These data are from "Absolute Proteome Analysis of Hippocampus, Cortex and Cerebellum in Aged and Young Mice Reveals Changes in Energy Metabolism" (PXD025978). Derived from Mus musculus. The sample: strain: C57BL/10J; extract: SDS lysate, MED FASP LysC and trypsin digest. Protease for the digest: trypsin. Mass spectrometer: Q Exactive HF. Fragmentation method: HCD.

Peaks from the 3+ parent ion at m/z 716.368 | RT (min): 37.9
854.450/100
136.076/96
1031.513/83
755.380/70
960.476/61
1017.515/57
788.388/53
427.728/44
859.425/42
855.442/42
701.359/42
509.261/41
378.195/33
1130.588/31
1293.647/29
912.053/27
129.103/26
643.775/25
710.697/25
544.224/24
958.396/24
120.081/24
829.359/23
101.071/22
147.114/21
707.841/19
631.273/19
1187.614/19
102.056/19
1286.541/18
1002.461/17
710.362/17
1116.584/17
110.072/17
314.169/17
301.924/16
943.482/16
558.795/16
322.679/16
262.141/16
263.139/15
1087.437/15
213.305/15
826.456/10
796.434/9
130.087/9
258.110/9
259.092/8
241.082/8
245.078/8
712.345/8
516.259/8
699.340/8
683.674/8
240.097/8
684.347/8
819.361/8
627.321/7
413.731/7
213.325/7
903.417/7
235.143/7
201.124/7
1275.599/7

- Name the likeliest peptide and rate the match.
  - ARAVDNQVYVATASPARDDK [firm, 99%]

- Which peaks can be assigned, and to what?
  101.071 = imm Q, 129.103 = y(1)-H2O, 130.087 = y(1)-NH3, 136.076 = imm Y, 147.114 = y(1), 235.143 = VY-CO internal, 262.141 = y(2), 263.139 = VY internal, 314.169 = b(6) 2+, 378.195 = b(7) 2+, 427.728 = b(8) 2+, 509.261 = b(9) 2+, 516.259 = y(10) 2+, 558.795 = b(10) 2+, 627.321 = b(6), 701.359 = y(6), 710.362 = parent-H2O 3+, 710.697 = parent-NH3 3+, 755.380 = b(7), 788.388 = y(7), 826.456 = a(8), 854.450 = b(8), 859.425 = y(8), 943.482 = b(18) 2+, 960.476 = y(9), 1017.515 = b(9), 1031.513 = y(10), 1116.584 = b(10), 1130.588 = y(11), 1187.614 = b(11), 1293.647 = y(12)

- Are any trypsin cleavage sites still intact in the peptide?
  After R2 and R17; 2 in total.

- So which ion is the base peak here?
  The ion at m/z 854.450 is b(8), corresponding to the first 8 residues (ARAVDNQV), charge 1+.